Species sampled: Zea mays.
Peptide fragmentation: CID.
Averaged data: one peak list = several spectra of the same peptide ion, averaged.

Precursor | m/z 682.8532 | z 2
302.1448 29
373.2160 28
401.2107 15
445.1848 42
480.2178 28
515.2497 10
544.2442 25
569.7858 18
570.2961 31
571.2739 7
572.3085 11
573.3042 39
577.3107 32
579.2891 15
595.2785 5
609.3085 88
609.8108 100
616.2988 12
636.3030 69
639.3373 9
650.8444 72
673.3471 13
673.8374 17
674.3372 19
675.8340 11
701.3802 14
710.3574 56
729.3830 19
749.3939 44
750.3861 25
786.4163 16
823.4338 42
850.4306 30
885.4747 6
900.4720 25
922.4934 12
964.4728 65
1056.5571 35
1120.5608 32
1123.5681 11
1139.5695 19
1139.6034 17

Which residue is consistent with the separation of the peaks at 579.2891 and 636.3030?
The residue mass of glycine (G) is 57.0215, which matches the gap of 57.0139.

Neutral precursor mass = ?
1363.692 Da. Working: subtract the proton mass 1.00728 from the m/z, then multiply by 2.

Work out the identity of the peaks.
y4: 480.2178
y5: 579.2891
y6: 636.3030
y7: 749.3939
y8: 850.4306
y9: 964.4728
y11: 1120.5608
y12++: 609.3085
b3: 302.1448
b4: 401.2107
b5: 515.2497
b6: 616.2988
b7: 729.3830
b9: 885.4747
y6-CH4SO: 572.3085
y9-CH4SO: 900.4720
y11-CH4SO: 1056.5571
y12-CH4SO++: 577.3107
a4: 373.2160
a7: 701.3802
p-CH4SO++: 650.8444
p-H2O++: 673.8374
p-NH3++: 674.3372
y12++ 13C: 609.8108
y7 13C: 750.3861

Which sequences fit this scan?
FPGVNTLGVSM(+15.99)AR
P(correct): 99%
Not ruled out: none found

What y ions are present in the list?
y4, y5, y6, y7, y8, y9, y11 and y12.